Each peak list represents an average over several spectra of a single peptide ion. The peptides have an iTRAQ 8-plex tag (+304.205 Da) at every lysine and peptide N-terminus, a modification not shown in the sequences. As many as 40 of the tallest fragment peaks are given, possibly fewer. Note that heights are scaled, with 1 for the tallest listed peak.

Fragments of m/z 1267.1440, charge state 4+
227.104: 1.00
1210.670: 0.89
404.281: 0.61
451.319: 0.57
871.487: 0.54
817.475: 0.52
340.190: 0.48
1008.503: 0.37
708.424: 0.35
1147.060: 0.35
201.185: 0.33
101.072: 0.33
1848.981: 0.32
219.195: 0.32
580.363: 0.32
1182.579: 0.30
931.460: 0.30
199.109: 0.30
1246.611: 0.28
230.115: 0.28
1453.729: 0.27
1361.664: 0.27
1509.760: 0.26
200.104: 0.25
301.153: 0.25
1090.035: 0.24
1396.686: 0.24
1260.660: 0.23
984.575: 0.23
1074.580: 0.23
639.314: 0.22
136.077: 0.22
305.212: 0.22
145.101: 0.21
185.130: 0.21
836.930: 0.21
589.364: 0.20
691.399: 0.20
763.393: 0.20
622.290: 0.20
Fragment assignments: 227.104 is internal PE, 1210.670 is y(7), 404.281 is b(1), 451.319 is y(1), 871.487 is y(4), 817.475 is b(5), 340.190 is internal PEI, 1008.503 is b(15)^2, 708.424 is y(3), 1147.060 is b(17)^2, 101.072 is imm(Q), 1848.981 is y(13), 580.363 is y(2), 1182.579 is b(18)^2, 199.109 is internal PE-CO, 1246.611 is b(19)^2, 230.115 is internal QT, 200.104 is internal AQ, 301.153 is internal AQT, 1090.035 is b(16)^2, 1396.686 is b(22)^2, 1260.660 is b(9), 984.575 is y(5), 1074.580 is b(8), 639.314 is internal PEIANN, 136.077 is imm(Y), 305.212 is cleaved tag, 185.130 is internal AL, 836.930 is b(12)^2, 589.364 is b(3), 691.399 is y(3)-NH3, 763.393 is b(11)^2
Leading candidate: VGQIDGEAWHQFSQQYNAQTQALLAQPEIANNPELYQEK
Assignment confidence: 0.99
Formula: C211[13C]14H342N60[15N]2O71 | Explained intensity: 84% | Bond coverage: 20 of 38 | Taxon: Escherichia coli

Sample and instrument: The material is from Escherichia coli. Ion dissociation was performed by HCD.